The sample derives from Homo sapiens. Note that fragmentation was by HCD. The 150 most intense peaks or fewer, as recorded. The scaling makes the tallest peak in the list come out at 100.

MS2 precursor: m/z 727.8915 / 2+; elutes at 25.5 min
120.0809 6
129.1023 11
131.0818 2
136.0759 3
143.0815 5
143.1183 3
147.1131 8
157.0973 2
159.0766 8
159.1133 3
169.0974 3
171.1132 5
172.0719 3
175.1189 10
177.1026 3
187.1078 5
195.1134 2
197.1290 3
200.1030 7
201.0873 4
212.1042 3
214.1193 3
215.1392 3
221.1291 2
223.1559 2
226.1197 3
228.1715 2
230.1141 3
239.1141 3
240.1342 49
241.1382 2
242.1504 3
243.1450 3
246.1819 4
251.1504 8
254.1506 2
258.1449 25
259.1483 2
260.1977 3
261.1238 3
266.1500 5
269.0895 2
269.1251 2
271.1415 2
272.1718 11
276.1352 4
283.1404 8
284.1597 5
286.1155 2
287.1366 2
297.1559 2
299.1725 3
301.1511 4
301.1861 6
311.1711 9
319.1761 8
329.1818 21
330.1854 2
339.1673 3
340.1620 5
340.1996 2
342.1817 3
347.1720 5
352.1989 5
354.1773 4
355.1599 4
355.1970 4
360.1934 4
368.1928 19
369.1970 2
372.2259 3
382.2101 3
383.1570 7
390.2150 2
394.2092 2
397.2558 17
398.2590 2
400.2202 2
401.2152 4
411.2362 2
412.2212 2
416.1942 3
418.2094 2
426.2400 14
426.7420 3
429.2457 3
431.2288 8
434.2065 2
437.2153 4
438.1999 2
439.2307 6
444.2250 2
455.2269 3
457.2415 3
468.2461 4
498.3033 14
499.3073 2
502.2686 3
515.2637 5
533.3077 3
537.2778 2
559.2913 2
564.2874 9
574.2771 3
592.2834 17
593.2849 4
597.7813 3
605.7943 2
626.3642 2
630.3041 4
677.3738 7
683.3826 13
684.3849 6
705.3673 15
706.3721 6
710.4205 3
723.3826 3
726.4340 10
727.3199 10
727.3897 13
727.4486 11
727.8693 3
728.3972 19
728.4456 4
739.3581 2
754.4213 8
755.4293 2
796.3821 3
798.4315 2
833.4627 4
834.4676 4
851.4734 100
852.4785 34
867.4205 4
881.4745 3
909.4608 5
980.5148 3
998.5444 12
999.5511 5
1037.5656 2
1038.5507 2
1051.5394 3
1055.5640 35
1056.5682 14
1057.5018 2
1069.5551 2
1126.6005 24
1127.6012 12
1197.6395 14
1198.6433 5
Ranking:
1. ASVAAGFPAGQTHLK: confident
Modified residues: none | Chemical formula: C65H103N19O19 | Error: +0.5 ppm | Matched intensity: 63% | Bonds covered: 13 of 14 | From protein: Deoxyribose-phosphate aldolase (DERA, Q9Y315) | Order not fixed by the main ion series: A1-S2
Ion assignments:
147.1131	y1
260.1977	y2
397.2558	y3
498.3033	y4
626.3642	y5
683.3826	y6
754.4213	y7
851.4734	y8
426.2400	y8 2+
998.5444	y9
1055.5640	y10
1126.6005	y11
1197.6395	y12
159.0766	b2
258.1449	b3
329.1818	b4
400.2202	b5
457.2415	b6
129.1023	y1-H2O
833.4627	y8-H2O
240.1342	b3-H2O
311.1711	b4-H2O
382.2101	b5-H2O
439.2307	b6-H2O
131.0818	a2
301.1861	a4
372.2259	a5
429.2457	a6
143.0815	internal AA
143.1183	internal VA-CO
159.1133	internal SV-CO
169.0974	internal PA
171.1132	internal VA
187.1078	internal SV
200.1030	internal AAG
212.1042	internal QT-H2O
223.1559	internal HL-CO
226.1197	internal PAG
230.1141	internal QT
239.1141	internal TH
242.1504	internal VAA
251.1504	internal HL
269.1251	internal GQT-H2O
276.1352	internal AGF
287.1366	internal GQT
299.1725	internal VAAG
347.1720	internal AAGF
352.1989	internal THL
354.1773	internal PAGQ
455.2269	internal PAGQT
592.2834	internal PAGQTH
120.0809	imm(F)
241.1382	b3-H2O isotope
259.1483	b3 isotope
330.1854	b4 isotope
398.2590	y3 isotope
426.7420	y8 2+ isotope
499.3073	y4 isotope
593.2849	internal PAGQTH isotope
684.3849	y6 isotope
755.4293	y7 isotope
834.4676	y8-H2O isotope
852.4785	y8 isotope
999.5511	y9 isotope
1056.5682	y10 isotope
1127.6012	y11 isotope
1198.6433	y12 isotope